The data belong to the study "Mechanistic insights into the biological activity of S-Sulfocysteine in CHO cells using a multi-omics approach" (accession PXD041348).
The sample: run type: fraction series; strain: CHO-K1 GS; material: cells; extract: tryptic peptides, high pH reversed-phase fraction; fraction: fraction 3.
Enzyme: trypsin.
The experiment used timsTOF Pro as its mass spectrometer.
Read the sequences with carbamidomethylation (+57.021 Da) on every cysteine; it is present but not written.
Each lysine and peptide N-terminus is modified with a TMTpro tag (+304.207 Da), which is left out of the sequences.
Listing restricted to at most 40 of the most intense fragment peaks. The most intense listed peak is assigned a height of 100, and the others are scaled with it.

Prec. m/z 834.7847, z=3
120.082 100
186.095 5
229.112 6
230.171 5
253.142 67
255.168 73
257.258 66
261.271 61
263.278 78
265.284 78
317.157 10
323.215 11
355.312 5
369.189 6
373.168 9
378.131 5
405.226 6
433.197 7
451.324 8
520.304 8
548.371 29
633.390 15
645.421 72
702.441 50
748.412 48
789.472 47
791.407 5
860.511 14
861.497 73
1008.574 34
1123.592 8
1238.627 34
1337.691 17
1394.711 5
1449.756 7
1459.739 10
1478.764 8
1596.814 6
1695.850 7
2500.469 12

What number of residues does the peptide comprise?
Number of residues: 18.

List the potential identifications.
  SQLDLFDDVGTFASGPPK, probability 99%

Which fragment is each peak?
imm. F	120.082
y3²⁺	323.215
DVGT internal	373.168
FDD internal	378.131
y1	451.324
b2	520.304
y2	548.371
b3	633.390
y3	645.421
y4	702.441
b4	748.412
y5	789.472
y6	860.511
b5	861.497
b6	1008.574
b7	1123.592
b8	1238.627
b9	1337.691
b10	1394.711
b13-H2O	1695.850

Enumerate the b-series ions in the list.
b2, b3, b4, b5, b6, b7, b8, b9 and b10.

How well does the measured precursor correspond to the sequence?
Calculation gives m/z 834.7839, hence an error of +0.9 ppm.

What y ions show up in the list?
y1, y2, y3, y4, y5 and y6.

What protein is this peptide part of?
ADP-ribosylation factor GTPase-activating protein 2 (Arfgap2, A0A8C2QFT1), residues 353 to 370.